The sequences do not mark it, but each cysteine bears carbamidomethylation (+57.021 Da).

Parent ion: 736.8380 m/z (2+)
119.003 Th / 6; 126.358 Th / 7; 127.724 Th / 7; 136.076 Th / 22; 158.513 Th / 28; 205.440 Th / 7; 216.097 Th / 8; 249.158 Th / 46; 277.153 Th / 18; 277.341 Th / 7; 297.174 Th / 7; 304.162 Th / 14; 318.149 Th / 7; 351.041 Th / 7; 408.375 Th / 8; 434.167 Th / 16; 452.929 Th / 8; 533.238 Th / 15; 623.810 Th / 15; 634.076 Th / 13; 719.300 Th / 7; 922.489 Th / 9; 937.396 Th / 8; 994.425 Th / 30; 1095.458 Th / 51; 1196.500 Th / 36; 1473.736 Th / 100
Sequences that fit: {"IYTTGSQATMDER": "good"}
Chemical formula: C60H97N17O24S | Calculated monoisotopic mass: 1471.6613 Da | Explained intensity: 46% | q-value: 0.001 | Protein match: Beta-lactamase (blaTEM-1, Q4AE67) | Residues: 259-271 | Taxon: Escherichia coli | Observed mass: 1471.661 Da | Order not fixed by the main ion series: I1-Y2, S6-D11, E12-R13
Peaks accounted for: 136.076 imm Y, 216.097 internal SQ, 249.158 a2, 277.153 b2, 304.162 y2, 937.396 y8, 994.425 y9, 1095.458 y10, 1196.500 y11

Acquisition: Sample species: Escherichia coli. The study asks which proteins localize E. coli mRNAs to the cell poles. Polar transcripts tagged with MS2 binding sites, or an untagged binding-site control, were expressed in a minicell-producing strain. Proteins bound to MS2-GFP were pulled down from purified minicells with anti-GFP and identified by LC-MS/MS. Recorded for this sample: strain: chi1488 (minicell-producing); material: minicells (cell poles); extract: anti-GFP pull-down of MS2-GFP-bound RNA, on-bead tryptic digest. The enzyme used for digestion was trypsin. Instrument = Q Exactive Plus. Processing: isotope clusters collapsed and converted to charge 1; other peaks left as measured.